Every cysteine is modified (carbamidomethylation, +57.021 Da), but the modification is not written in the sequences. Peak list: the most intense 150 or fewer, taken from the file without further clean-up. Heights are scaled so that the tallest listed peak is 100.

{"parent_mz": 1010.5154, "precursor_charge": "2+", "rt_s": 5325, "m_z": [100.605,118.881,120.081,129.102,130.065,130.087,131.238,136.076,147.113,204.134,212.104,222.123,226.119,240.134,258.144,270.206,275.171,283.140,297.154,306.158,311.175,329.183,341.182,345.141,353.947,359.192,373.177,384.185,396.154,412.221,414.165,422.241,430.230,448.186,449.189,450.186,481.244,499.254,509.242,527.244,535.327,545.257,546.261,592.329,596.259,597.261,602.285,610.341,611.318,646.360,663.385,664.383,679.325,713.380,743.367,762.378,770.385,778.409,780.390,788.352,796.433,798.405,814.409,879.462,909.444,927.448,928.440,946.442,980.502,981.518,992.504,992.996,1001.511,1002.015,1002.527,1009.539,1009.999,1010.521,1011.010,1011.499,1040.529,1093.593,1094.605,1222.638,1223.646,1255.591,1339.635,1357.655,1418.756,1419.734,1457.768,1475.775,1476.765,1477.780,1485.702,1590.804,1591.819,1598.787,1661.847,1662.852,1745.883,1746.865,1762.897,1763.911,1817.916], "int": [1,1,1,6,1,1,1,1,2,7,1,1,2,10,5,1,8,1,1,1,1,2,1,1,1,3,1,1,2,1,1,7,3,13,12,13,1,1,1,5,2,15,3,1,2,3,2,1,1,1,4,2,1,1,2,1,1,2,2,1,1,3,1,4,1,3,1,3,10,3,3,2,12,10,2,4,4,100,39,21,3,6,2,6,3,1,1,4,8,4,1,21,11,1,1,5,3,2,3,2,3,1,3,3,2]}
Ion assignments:
- y1 +K, 147.113
- y2 +G, 204.134
- y3 +A, 275.171
- y4 +F, 422.241
- y5 +L, 535.327
- y6 +Q, 663.385
- y7 +D, 778.409
- y8 +T, 879.462
- y9 +T, 980.502
- y10 +I, 1093.593
- y11 +E, 1222.638
- y13 +PV, 1418.756
- y14 +G, 1475.775
- y15 +D, 1590.804
- y16 +A, 1661.847
- y17 +T, 1762.897
- b2 +EK, 258.144
- b3 +T, 359.192
- b4 +A, 430.230
- b5 +D, 545.257
- b6 +G, 602.285
- b8 +PV, 798.405
- b9 +E, 927.448
- b10 +I, 1040.529
- b13 +TTD, 1357.655
- b13^2+, 679.325
- b14 +Q, 1485.702
- b14^2+, 743.367
- b15 +L, 1598.787
- b16 +F, 1745.883
- y1-H2O, 129.102
- y1-NH3, 130.087
- y6-NH3, 646.360
- y14-H2O, 1457.768
- b2-H2O, 240.134
- b3-H2O, 341.182
- b4-H2O, 412.221
- b5-H2O, 527.244
- b8-H2O, 780.390
- b9-H2O, 909.444
- b13-H2O, 1339.635
- precursor-H2O^2+, 1001.511
- precursor^2+, 1010.521
- internal TDQ, 345.141
- F immonium, 120.081
- b5 isotope, 546.261
- y6 isotope, 664.383
- precursor-H2O^2+ isotope, 1002.015
- y10 isotope, 1094.605
- y11 isotope, 1223.646
- y15 isotope, 1591.819
- y16 isotope, 1662.852
- y17 isotope, 1763.911
Likeliest peptide: EKTADGPVEITTDQLFAGK
Reliability: near certain
Mods: none
Chemical formula: C88H142N22O32
Monoisotopic mass: 2019.0161 Da
Precursor mass error: +0.1 ppm
Share of listed intensity explained: 64%
Cleavages seen: 16 of 18
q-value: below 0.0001
Precursor neutral mass: 2019.016 Da

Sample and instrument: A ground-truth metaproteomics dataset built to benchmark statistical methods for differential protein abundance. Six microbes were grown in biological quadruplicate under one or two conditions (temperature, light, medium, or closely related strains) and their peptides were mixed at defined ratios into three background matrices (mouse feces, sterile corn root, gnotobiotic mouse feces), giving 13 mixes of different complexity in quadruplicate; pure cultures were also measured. Proteolytic enzyme: trypsin. How were the spectra acquired? On Orbitrap Exploris 480, using HCD.